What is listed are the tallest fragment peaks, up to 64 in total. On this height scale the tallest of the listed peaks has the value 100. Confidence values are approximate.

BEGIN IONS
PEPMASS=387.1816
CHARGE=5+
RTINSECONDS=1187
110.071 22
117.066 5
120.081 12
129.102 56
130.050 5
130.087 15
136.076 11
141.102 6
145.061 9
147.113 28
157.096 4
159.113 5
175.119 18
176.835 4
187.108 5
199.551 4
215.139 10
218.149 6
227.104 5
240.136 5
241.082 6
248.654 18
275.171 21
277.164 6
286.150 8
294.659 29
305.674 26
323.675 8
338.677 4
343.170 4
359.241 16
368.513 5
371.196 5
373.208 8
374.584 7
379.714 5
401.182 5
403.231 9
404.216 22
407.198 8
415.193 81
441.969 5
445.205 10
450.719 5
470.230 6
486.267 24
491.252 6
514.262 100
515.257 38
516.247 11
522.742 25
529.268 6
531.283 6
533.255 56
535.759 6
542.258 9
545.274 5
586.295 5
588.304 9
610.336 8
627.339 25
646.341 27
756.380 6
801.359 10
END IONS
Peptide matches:
1. SGVYKHEAGDM(+15.99)MGGHAIR (fair)
2. SGVYKHEAGDMM(+15.99)GGHAIR (speculative)
From protein: Cathepsin B (Ctsb, P10605) | Protein positions: 264-281 | Organism: Mus musculus | Precursor neutral mass: 1930.872 Da
Explained peaks for the leading candidate:
175.119	y1
359.241	y3
248.654	y4 2+
277.164	y5 2+
305.674	y6 2+
371.196	y7 2+
145.061	b2
407.198	b4
522.742	b10 2+
117.066	a2
110.071	immonium H
136.076	immonium Y

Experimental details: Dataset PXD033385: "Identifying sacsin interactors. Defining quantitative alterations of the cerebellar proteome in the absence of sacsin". Species listed for the study: Homo sapiens and Mus musculus. Enzyme: trypsin. Fragmentation = HCD.